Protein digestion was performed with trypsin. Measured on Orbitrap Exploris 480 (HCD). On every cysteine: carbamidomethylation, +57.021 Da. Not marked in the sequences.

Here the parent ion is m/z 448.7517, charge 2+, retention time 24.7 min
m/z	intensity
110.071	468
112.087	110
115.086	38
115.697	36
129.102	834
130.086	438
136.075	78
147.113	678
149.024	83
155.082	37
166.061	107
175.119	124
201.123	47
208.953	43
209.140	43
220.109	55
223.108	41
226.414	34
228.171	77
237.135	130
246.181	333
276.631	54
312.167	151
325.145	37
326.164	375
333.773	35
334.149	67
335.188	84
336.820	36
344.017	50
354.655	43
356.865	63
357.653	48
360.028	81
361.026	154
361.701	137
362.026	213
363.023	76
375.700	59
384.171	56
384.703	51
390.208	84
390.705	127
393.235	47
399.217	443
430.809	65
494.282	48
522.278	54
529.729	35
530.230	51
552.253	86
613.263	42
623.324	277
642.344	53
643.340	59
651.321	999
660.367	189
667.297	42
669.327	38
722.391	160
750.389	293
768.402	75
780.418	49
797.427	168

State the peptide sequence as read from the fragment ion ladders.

The precursor m/z of 448.7517 at charge 2+ translates to a neutral mass of 895.489 Da.

y ladder from the C-terminus, baseline water + proton = 19.018:
y1 147.113: +128.095 = K
y2 246.181: +99.068 = V
y(n) 660.367: +414.186 = an unassigned stretch
y(n) 797.427: +137.060 = H
Interval from the last y ion to the full peptide (MH+): 99.07 = V

b ladder, read from the N-terminal end, beginning with a proton (1.007):
b2 237.135: +236.128 = tentatively H + V, order unknown
b3 393.235: +156.100 = R
b4 522.278: +129.043 = E
b5 651.321: +129.043 = E
b6 750.389: +99.068 = V
Last b ion to whole peptide (MH+, less water): 128.10 = K

Spectrum assigned to VHREEVK (calc. 895.488 Da).

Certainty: 0.99
What each peak is: y1 = 147.113; y2 = 246.181; y5 = 660.367; y6 = 797.427; y6 2+ = 399.217; b2 = 237.135; b3 = 393.235; b4 = 522.278; b5 = 651.321; b5 2+ = 326.164; b6 = 750.389; b6 2+ = 375.700; y1-H2O = 129.102; y1-NH3 = 130.086; y2-H2O = 228.171; y5-NH3 = 643.340; y6-H2O 2+ = 390.208; y6-NH3 2+ = 390.705; a2 = 209.140; a4 = 494.282; a5 = 623.324; a6 = 722.391; int(HREE) = 552.253; H immonium = 110.071; R-NH3 immonium = 112.087